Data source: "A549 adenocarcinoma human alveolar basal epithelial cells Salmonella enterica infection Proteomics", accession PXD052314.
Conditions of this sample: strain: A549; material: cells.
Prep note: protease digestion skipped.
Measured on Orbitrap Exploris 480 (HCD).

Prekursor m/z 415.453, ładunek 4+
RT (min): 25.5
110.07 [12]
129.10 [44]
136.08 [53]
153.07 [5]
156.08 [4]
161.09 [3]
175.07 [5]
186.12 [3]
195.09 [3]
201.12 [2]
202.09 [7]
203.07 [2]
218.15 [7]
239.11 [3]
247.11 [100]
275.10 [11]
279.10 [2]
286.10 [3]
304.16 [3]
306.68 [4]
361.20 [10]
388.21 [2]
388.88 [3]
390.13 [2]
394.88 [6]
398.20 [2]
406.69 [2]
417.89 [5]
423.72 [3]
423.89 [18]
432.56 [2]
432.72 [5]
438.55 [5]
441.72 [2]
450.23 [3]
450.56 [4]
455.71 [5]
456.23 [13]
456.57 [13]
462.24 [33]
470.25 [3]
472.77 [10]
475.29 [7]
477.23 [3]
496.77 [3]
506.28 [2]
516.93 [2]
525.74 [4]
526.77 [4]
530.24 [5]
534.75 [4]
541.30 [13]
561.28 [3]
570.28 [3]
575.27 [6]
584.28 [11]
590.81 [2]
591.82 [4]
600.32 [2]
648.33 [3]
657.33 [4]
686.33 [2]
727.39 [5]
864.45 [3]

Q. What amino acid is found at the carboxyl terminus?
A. Alanine, written A.

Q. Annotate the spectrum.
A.
218.15	y2 +KA
475.29	y5 +GTV
306.68	y6++ +H
472.77	y9++ +GKF
541.30	y10++ +H
361.20	y10+++
591.82	y11++ +T
394.88	y11+++
423.89	y12+++ +S
462.24	y13+++ +D
275.10	b2 +[Gln->pyro-Glu]-QY
390.13	b3 +D
201.12	y2-NH3
247.11	a2
175.07	int. DS-CO
186.12	int. GK
195.09	int. HG
203.07	int. DS
239.11	int. TH
279.10	int. YD
470.25	int. HGKF
110.07	imm(H)
136.08	imm(Y)

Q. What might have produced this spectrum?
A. [Gln->pyro-Glu]-QYDSTHGKFHGTVKA
Certainty: 99%

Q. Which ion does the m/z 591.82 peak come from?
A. The ion at m/z 591.82 is y11++, corresponding to the last 11 residues (THGKFHGTVKA), charge 2+.

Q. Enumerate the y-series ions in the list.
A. y2, y5, y6, y9, y10, y11, y12 and y13.